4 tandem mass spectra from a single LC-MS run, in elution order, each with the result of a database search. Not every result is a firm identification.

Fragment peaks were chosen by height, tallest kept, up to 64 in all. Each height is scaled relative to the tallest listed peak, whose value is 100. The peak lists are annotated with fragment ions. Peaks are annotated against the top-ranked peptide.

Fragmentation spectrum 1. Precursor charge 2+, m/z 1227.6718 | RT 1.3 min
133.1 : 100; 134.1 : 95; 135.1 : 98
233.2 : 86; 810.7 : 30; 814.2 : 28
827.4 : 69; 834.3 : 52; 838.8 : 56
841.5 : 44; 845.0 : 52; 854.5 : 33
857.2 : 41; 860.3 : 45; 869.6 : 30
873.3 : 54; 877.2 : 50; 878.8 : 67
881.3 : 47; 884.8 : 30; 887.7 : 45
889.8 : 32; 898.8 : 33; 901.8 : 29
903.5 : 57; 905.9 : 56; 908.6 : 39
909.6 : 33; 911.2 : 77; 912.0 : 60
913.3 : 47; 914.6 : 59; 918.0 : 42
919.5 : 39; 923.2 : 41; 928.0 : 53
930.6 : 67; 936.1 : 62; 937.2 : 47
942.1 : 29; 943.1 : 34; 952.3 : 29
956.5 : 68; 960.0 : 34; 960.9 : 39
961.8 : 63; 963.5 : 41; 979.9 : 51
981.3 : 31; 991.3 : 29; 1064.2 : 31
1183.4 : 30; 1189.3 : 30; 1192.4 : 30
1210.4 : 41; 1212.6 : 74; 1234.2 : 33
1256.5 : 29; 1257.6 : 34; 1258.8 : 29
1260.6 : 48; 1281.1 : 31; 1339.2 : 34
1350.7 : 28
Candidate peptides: none found

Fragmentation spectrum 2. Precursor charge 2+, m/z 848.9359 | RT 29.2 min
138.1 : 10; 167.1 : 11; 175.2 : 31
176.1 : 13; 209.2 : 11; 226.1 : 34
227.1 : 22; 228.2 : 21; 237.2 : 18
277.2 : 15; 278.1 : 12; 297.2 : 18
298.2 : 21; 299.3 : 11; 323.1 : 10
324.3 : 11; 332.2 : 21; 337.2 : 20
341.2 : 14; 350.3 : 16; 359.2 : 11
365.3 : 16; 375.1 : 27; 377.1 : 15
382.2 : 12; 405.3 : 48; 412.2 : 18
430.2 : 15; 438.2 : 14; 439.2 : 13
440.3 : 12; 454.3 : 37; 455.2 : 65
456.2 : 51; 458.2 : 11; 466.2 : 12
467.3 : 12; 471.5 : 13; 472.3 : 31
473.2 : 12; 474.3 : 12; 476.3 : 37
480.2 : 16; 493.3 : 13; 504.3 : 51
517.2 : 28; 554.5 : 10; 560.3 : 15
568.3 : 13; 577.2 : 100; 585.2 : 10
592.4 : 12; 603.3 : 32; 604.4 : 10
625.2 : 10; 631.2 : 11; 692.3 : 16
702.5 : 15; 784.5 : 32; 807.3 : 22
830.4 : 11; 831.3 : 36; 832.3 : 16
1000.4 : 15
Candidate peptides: no confident match

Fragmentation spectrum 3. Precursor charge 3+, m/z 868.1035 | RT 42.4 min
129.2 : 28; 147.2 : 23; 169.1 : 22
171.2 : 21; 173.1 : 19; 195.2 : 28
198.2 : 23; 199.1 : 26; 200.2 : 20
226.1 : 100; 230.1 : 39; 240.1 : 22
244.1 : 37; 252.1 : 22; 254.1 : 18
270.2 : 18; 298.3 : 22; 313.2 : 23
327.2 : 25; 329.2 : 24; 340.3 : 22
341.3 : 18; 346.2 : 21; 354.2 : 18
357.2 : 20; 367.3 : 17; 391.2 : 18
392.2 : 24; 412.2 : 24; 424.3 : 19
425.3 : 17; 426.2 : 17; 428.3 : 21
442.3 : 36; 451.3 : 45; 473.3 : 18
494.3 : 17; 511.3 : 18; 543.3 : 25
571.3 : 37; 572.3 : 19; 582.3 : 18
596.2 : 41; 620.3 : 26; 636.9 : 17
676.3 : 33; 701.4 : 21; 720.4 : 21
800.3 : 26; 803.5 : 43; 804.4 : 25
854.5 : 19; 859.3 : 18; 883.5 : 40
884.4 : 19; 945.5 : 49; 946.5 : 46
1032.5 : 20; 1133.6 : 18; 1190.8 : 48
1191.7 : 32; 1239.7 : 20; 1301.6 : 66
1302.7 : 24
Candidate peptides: unassigned

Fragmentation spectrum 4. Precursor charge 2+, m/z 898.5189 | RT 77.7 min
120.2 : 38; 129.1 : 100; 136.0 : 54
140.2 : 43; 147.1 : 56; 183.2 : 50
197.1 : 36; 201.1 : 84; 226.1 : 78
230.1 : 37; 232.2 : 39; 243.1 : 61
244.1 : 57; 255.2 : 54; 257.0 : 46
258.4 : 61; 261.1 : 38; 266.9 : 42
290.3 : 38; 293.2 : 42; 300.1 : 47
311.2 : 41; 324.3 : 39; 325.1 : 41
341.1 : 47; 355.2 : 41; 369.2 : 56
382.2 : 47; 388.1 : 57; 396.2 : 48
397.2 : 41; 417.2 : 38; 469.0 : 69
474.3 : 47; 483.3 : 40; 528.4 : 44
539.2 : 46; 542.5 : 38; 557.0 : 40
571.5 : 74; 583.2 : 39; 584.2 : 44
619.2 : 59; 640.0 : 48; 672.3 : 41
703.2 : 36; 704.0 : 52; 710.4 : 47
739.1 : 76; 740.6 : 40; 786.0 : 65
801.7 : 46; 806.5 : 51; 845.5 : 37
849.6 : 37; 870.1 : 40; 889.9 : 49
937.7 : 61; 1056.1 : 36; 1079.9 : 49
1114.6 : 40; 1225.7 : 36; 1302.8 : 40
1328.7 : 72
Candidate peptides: unknown

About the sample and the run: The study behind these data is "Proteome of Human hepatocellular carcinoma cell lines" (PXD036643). Organism of origin: Homo sapiens. Proteomic profiling of nine commonly used hepatocellular carcinoma cell lines, with each cell line's digest fractionated by high-pH reversed-phase chromatography into six fractions and analysed by data-dependent LC-MS/MS. The aim is a proteome overview of the cell lines and a spectral library for DIA quantification. The runs here are the six fractions of one replicate of the HCCLM3 cell line. Enzyme: trypsin. The mass spectrometer used was Q Exactive HF, with HCD as the fragmentation method. Fragment masses are of low resolution, good to about 0.5 m/z.